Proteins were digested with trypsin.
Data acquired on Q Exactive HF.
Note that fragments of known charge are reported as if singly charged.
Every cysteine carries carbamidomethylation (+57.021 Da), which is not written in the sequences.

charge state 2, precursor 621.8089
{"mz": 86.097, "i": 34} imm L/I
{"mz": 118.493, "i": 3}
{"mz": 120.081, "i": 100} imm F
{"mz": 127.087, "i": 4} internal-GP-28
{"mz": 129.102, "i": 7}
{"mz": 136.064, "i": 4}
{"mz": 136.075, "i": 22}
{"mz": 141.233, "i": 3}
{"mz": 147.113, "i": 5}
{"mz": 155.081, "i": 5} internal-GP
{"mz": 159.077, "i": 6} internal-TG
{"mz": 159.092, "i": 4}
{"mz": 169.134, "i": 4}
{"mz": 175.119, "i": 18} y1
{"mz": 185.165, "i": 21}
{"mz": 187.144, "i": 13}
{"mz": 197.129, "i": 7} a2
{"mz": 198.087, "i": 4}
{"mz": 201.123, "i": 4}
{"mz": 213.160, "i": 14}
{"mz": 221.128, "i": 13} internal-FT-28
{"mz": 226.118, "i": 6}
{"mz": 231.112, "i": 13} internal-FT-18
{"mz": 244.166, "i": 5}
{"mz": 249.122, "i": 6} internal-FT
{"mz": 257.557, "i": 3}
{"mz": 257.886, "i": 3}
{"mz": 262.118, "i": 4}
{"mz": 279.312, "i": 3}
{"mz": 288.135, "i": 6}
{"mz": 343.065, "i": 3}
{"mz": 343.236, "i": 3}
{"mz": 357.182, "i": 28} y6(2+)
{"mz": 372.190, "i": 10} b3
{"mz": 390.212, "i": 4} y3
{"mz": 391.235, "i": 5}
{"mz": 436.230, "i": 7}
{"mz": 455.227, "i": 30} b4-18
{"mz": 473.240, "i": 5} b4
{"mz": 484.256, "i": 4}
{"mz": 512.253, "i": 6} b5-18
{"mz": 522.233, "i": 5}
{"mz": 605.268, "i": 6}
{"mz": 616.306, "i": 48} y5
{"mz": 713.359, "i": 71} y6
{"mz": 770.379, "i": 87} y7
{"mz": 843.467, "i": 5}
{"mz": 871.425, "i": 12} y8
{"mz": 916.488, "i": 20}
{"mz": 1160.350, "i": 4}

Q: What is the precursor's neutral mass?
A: Neutral mass = 2 × (m/z − 1.00728) = 1241.603 Da.

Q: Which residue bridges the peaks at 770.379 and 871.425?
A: Subtraction gives 101.046, which matches the residue mass of threonine (T) (101.048).

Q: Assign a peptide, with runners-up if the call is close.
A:
- [Gln->pyro-Glu]-QIFTGPPENTR - 0.99

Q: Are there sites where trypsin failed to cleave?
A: None present.

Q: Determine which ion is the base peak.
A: That's imm F at m/z 120.081, in other words the immonium ion of phenylalanine.